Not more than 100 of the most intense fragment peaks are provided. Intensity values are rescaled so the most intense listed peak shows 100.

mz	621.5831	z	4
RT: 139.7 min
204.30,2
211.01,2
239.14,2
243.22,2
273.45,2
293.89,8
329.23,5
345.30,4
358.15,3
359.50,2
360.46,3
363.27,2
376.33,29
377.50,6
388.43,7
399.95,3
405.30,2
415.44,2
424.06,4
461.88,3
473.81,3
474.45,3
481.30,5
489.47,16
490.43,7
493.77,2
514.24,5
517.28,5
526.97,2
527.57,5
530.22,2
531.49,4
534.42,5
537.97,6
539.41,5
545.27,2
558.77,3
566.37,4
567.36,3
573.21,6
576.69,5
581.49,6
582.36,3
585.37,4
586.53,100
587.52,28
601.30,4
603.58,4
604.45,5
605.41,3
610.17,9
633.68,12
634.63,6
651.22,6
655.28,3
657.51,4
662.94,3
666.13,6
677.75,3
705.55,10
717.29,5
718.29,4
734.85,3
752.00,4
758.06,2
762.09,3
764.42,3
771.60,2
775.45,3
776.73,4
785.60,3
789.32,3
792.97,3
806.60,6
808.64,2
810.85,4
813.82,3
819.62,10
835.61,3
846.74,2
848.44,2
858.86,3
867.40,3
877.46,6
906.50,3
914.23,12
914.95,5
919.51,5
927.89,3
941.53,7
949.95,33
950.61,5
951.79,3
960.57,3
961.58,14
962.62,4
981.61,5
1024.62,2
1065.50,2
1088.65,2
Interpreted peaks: 376.33 [y1 +K[TMT6plex]], 489.47 [y2 +L], 586.53 [y3 +P], 657.51 [y4 +A], 771.60 [y5 +N], 633.68 [y9++], 705.55 [y11++ +SG], 819.62 [y13++ +DL], 604.45 [b3 +[TMT6plex]-IFN], 775.45 [b5 +NG], 961.58 [b7 +AD], 610.17 [b10++ +LSG], 914.23 [b15++], 949.95 [b16++ +A], 377.50 [y1 13C], 587.52 [y3 13C], 962.62 [b7 13C]
Ranking: {"[TMT6plex]-IFNNGADLSGITEENAPLK[TMT6plex] + a sodium ion in place of a proton (+21.982 Da) (site open)": "strong"}
Measured neutral mass: 2482.303 Da

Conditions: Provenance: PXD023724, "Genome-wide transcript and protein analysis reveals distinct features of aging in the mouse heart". The specimen is from Mus musculus. Recorded for this sample: strain: Diversity Outbred; material: heart; mixed in run: 10 mice of ages 6, 12 and 18 months, both sexes. Enzyme: trypsin. The fragmentation method was CID, and the measurements were made on Orbitrap Fusion. Low-resolution MS/MS; allow 0.5 m/z on fragment masses.